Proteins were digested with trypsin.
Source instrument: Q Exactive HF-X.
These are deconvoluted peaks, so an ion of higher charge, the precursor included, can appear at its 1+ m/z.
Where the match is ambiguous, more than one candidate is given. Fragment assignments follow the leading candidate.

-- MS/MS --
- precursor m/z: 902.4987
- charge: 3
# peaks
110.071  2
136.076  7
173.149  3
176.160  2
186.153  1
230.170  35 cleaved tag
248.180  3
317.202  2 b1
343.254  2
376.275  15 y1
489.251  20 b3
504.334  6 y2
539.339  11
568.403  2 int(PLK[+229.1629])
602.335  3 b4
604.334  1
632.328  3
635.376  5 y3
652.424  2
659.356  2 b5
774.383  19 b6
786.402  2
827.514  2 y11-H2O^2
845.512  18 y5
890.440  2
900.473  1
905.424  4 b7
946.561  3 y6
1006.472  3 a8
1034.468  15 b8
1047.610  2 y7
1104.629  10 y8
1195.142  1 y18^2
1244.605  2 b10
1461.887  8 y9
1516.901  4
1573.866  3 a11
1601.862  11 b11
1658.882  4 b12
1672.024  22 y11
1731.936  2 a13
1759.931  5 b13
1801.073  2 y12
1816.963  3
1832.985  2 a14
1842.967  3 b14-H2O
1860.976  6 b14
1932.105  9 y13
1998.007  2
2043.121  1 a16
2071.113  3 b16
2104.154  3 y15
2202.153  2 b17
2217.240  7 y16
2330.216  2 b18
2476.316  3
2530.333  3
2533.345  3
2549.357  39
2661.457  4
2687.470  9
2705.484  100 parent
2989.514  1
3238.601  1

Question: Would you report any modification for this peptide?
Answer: Yes: a TMT 6/10/11-plex tag on the N-terminus, a TMT 6/10/11-plex tag on K11 and a TMT 6/10/11-plex tag on K19.

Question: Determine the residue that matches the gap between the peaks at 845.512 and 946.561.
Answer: The gap amounts to 101.049; the matching residue is threonine (T) at residue mass 101.048.

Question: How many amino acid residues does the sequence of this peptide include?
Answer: Peptide length = 19 residues.

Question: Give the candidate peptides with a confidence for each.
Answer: [+229.1629]-SGDLGDMEPLK[+229.1629]GTTPLMQK[+229.1629] - 99%

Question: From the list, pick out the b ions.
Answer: b1, b3, b4, b5, b6, b7, b8, b10, b11, b12, b13, b14, b16, b17 and b18.

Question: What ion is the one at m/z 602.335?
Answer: Ion b4 is the peak at m/z 602.335: the first 4 residues (SGDL), charge 1+.

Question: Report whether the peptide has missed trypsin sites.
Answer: 1 altogether: after K11.

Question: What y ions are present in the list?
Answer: y1, y2, y3, y5, y6, y7, y8, y9, y11, y12, y13, y15, y16 and y18.